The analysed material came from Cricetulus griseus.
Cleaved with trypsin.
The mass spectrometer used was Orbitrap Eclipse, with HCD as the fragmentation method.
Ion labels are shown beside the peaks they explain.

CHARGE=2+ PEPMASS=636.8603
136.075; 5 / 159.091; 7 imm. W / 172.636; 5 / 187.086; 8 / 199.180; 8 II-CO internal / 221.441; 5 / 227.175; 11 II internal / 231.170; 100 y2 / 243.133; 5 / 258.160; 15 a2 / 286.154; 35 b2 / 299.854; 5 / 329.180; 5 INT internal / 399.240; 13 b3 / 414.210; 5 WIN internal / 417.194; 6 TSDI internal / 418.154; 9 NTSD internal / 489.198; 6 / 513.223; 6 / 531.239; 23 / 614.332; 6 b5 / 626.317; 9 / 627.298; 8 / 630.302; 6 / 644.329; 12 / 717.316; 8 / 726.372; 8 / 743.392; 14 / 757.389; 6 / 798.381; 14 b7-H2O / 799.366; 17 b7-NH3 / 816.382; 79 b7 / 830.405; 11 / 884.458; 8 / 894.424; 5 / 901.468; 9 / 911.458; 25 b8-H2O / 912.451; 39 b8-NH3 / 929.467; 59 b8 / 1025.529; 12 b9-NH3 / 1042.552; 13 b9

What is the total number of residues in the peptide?
It contains 11 residues.

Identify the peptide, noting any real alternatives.
- VWINTSDIILV, 99%

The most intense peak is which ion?
What appears at m/z 231.170 is y2, namely the last 2 residues (LV), charge 1+.

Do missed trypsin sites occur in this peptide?
There are none.